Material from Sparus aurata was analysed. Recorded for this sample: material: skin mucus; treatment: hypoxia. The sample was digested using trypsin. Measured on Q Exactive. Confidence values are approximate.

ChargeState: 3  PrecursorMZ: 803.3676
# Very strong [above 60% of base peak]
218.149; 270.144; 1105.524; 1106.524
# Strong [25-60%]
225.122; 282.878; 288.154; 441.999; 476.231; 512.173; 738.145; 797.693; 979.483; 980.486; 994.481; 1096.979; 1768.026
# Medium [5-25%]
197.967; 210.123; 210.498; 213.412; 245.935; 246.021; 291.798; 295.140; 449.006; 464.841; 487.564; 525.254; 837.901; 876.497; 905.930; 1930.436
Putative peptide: [-17.0265]-QLEDEHNGLREQLEEEEEAK [high, 90%]
Mods: cyclisation to pyroglutamate on the N-terminus; Calculated monoisotopic mass: 2407.0775 Da; Error: +1.4 ppm; Intensity explained: 18%; Backbone bonds with an ion: 4 of 19; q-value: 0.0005; Species: Sparus aurata
Matched peaks: y2+ 218.149 | precursor-NH3+++ 797.693 | b2+ 225.122 | y4+ 476.231 | y15++ 905.930